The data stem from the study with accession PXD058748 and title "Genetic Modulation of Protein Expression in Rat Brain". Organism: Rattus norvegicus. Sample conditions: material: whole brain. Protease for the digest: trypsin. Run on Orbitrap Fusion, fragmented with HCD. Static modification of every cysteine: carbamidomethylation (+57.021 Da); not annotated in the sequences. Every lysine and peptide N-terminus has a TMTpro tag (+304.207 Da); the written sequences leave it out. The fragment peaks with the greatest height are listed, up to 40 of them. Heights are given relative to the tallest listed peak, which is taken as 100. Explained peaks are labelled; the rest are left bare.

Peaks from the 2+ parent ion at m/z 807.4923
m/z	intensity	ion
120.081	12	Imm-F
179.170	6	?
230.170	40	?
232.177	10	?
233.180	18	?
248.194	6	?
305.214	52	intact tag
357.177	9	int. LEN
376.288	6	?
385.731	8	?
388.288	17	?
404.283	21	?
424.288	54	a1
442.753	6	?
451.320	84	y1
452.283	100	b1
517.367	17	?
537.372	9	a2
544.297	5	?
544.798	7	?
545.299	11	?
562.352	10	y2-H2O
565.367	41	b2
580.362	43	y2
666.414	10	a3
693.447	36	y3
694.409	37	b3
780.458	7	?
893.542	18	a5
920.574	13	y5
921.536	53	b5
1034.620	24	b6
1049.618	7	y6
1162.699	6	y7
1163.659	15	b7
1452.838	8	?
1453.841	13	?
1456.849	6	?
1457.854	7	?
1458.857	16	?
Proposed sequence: FLENLLEK, 98%
Mods: only the fixed ones
Molecular formula: C63[13C]14H126N12[15N]4O20
Share of listed intensity explained: 73%
Cleavages seen: 6 of 7
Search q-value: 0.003
From protein: DnaJ heat shock protein family (Hsp40) member C13 (Dnajc13, A0A8I6AFJ7)
Protein positions: 507-514
Residues the ladder does not order: N4-L5